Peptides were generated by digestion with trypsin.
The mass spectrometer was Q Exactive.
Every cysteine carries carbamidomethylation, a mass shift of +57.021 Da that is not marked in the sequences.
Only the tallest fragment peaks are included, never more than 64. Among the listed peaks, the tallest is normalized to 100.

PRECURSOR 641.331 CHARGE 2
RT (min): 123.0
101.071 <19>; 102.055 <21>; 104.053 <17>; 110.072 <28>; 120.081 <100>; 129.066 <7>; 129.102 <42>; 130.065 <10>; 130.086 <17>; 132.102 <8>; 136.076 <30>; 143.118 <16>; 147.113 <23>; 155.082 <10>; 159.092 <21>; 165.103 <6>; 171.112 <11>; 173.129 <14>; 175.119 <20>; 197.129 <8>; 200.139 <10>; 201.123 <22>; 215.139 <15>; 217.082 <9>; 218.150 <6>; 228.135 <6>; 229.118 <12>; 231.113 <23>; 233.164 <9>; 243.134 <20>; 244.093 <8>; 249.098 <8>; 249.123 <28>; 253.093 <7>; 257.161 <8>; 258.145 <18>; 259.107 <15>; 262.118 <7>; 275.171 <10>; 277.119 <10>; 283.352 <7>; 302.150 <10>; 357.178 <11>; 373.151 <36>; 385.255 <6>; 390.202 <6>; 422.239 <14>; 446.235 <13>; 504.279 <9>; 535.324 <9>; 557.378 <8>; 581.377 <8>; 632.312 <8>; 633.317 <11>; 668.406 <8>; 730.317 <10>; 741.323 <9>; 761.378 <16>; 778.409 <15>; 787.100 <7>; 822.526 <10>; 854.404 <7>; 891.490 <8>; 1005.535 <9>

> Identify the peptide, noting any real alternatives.
EFNLNELFQK (prob. 0.90)

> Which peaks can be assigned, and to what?
101.071 (imm Q), 102.055 (a1), 120.081 (imm F), 129.102 (y1-H2O), 130.086 (y1-NH3), 147.113 (y1), 249.123 (a2), 257.161 (y2-H2O), 258.145 (y2-NH3), 259.107 (b2-H2O), 275.171 (y2), 277.119 (b2), 357.178 (int LNE), 373.151 (b3-H2O), 390.202 (int ELF), 422.239 (y3), 535.324 (y4), 761.378 (y6-NH3), 778.409 (y6), 891.490 (y7), 1005.535 (y8)